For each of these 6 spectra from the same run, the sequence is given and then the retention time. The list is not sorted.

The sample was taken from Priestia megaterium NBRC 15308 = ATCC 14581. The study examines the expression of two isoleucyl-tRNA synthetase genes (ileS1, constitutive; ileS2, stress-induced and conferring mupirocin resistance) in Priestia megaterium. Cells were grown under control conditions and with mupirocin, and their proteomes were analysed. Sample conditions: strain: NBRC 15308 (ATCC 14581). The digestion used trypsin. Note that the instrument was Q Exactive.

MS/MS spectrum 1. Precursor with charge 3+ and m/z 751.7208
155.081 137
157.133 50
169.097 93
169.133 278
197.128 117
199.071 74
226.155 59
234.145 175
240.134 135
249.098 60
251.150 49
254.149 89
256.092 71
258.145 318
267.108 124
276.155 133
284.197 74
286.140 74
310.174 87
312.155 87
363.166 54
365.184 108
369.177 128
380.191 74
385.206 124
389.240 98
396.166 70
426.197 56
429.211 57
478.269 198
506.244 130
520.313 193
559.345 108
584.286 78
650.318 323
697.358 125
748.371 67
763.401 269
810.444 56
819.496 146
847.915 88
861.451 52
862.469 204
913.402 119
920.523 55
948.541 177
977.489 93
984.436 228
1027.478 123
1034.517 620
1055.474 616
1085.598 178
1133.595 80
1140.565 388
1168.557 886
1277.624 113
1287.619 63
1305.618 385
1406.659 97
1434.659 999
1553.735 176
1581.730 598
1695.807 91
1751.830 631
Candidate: [Gln->pyro-Glu]-QLSSDDRQAAIHEFLGLIEK
Match probability: 0.99
Close rivals: -
Peak labels: 197.128 a2, 249.098 internal-HE-H2O, 251.150 internal-IH, 258.145 y2-H2O, 267.108 internal-HE, 276.155 y2, 284.197 internal-LGL, 312.155 b3, 380.191 internal-IHE, 389.240 y3, 559.345 y5, 819.496 y7, 847.915 b15^2, 913.402 b8, 948.541 y8, 984.436 b9, 1027.478 a10, 1055.474 b10, 1085.598 y9, 1140.565 a11, 1168.557 b11, 1277.624 a12, 1305.618 b12, 1406.659 a13, 1434.659 b13, 1553.735 a14, 1581.730 b14, 1751.830 b16
Further peaks fit a co-eluting peptide: DTGPVGDVIGDLMSK, 2+, precursor 752.37. Ions: 234.145 y2, 365.184 y3, 478.269 y4, 650.318 y6, 763.401 y7, 862.469 y8, 977.489 y9, 1034.517 y10
RT (min): 101.4

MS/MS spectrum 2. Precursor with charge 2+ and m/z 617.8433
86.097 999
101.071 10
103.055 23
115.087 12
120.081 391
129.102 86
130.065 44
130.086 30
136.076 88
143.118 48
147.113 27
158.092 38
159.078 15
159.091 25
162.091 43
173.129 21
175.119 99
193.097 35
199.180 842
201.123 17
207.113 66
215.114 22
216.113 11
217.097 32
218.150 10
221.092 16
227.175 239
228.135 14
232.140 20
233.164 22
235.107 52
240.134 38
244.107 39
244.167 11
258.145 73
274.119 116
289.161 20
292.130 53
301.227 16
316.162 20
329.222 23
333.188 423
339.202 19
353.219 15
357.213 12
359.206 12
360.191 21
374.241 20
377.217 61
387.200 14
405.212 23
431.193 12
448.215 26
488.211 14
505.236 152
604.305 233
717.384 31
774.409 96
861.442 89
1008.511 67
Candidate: LIFSGIVGDTGR
Match probability: 0.99
Close rivals: -
Peak labels: 86.097 imm L/I, 120.081 imm F, 158.092 y1-NH3, 159.078 internal-TG, 175.119 y1, 199.180 a2, 207.113 internal-FS-CO, 215.114 y2-NH3, 217.097 internal-FS-H2O, 227.175 b2, 232.140 y2, 235.107 internal-FS, 240.134 internal-SGI-H2O, 258.145 internal-SGI, 274.119 internal-FSG-H2O, 292.130 internal-FSG, 316.162 y3-NH3, 333.188 y3, 357.213 internal-SGIV, 374.241 b3, 405.212 internal-IFSG, 431.193 y4-NH3, 448.215 y4, 488.211 y5-NH3, 505.236 y5, 604.305 y6, 717.384 y7, 774.409 y8, 861.442 y9, 1008.511 y10
RT (min): 75.9

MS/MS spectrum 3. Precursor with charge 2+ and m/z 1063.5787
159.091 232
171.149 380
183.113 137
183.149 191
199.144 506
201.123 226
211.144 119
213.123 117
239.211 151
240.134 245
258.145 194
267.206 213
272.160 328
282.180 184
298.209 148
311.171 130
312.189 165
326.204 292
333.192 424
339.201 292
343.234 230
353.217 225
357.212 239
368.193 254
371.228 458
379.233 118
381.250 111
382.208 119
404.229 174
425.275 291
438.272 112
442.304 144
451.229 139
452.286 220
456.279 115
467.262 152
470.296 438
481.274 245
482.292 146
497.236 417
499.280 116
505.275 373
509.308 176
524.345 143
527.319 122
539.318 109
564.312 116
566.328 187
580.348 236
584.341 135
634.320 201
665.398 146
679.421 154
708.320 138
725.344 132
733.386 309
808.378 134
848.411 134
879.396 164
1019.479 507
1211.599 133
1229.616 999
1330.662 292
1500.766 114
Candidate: VVVTGLGGLTPIGNDVETAWK
Match probability: 0.99
Close rivals: -
Peak labels: 159.091 imm W, 171.149 a2, 199.144 b2, 240.134 internal-VTG-H2O, 258.145 internal-VTG, 272.160 internal-TGL, 298.209 b3, 312.189 internal-LTP, 333.192 y2, 357.212 internal-VVTG, 371.228 internal-VTGL, 381.250 b4-H2O, 382.208 internal-PIGN, 404.229 y3, 425.275 internal-LTPI, 438.272 b5-H2O, 456.279 b5, 497.236 internal-PIGND, 505.275 y4, 634.320 y5, 665.398 b8-H2O, 733.386 y6, 848.411 y7, 1019.479 y9, 1211.599 y11-H2O, 1229.616 y11, 1330.662 y12, 1500.766 y14
RT (min): 98.4

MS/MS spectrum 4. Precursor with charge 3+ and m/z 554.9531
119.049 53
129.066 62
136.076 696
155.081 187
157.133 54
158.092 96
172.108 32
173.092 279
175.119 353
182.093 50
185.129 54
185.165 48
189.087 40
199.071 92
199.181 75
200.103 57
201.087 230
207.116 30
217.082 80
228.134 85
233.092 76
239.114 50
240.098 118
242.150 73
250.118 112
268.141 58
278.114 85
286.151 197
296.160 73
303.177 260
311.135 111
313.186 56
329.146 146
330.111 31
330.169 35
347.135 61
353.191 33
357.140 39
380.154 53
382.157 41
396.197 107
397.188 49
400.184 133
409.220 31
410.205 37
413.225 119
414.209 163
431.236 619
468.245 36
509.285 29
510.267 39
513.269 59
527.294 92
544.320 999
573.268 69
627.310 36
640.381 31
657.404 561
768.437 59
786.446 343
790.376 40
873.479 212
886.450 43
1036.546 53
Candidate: AEQALNYSEILQQR
Match probability: 0.99
Close rivals: -
Peak labels: 136.076 imm Y, 157.133 internal-AL-CO, 158.092 y1-NH3, 172.108 internal-QA-CO, 173.092 a2, 175.119 y1, 185.129 internal-AL, 189.087 internal-SE-CO, 199.071 internal-SE-H2O, 200.103 internal-QA, 201.087 b2, 217.082 internal-SE, 228.134 internal-LN, 242.150 internal-LQ, 250.118 internal-NY-CO, 278.114 internal-NY, 286.151 y2-NH3, 303.177 y2, 311.135 b3-H2O, 313.186 internal-QAL, 329.146 b3, 330.169 internal-SEI, 400.184 b4, 413.225 y3-H2O, 414.209 y3-NH3, 431.236 y3, 510.267 y8-NH3^2, 513.269 b5, 527.294 y4-NH3, 544.320 y4, 627.310 b6, 640.381 y5-NH3, 657.404 y5, 768.437 y6-H2O, 786.446 y6, 790.376 b7, 873.479 y7, 1036.546 y8
RT (min): 70.2

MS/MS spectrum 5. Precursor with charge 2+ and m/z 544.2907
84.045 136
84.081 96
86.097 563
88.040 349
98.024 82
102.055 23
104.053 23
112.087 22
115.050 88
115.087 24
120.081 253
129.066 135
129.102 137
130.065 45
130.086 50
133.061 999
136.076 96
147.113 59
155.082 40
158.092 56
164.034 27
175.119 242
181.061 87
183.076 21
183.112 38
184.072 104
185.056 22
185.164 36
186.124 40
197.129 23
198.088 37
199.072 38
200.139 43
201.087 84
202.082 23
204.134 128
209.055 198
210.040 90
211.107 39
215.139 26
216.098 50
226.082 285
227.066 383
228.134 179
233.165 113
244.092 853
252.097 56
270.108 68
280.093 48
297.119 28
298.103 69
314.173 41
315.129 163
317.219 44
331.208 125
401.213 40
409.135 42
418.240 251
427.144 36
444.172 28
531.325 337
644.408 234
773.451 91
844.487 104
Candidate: DQAEILSGVR
Match probability: 0.99
Close rivals: -
Peak labels: 84.045 imm E-H2O, 86.097 imm L/I, 88.040 a1, 102.055 imm E, 112.087 imm R-NH3, 158.092 y1-NH3, 175.119 y1, 183.076 internal-AE-H2O, 201.087 internal-AE, 216.098 a2, 226.082 b2-H2O, 227.066 b2-NH3, 244.092 b2, 297.119 b3-H2O, 298.103 b3-NH3, 314.173 internal-AEI, 315.129 b3, 331.208 y3, 401.213 y4-NH3, 418.240 y4, 427.144 b4-NH3, 444.172 b4, 531.325 y5, 644.408 y6, 773.451 y7, 844.487 y8
RT (min): 45.2

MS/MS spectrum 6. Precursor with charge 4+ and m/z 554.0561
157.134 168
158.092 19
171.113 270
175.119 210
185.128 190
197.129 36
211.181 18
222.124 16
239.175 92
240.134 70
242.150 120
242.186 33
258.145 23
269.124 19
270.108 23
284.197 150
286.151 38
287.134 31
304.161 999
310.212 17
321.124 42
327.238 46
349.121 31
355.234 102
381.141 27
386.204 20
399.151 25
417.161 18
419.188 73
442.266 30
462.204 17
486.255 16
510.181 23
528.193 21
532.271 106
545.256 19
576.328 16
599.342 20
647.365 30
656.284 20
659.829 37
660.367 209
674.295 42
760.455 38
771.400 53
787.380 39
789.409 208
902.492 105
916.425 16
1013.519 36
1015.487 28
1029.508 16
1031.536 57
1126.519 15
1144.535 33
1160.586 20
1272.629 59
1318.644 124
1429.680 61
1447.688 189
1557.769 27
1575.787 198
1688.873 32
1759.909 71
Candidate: GILAVAIKEGTEEIEKLDER
Match probability: 0.99
Close rivals: -
Peak labels: 157.134 internal-LA-CO, 158.092 y1-NH3, 171.113 b2, 175.119 y1, 185.128 internal-LA, 240.134 internal-KE-H2O, 242.150 internal-AVA, 242.186 internal-IK, 258.145 internal-KE, 284.197 b3, 286.151 y2-H2O, 287.134 y2-NH3, 304.161 y2, 327.238 a4, 355.234 b4, 386.204 y6-H2O^2, 417.161 internal-EGTE, 419.188 y3, 442.266 internal-AIKE, 486.255 internal-EKLD, 532.271 y4, 659.829 y11^2, 660.367 y5, 771.400 y6-H2O, 789.409 y6, 902.492 y7, 1013.519 y8-H2O, 1031.536 y8, 1160.586 y9, 1318.644 y11, 1429.680 y12-H2O, 1447.688 y12, 1557.769 y13-H2O, 1575.787 y13, 1688.873 y14, 1759.909 y15
RT (min): 99.8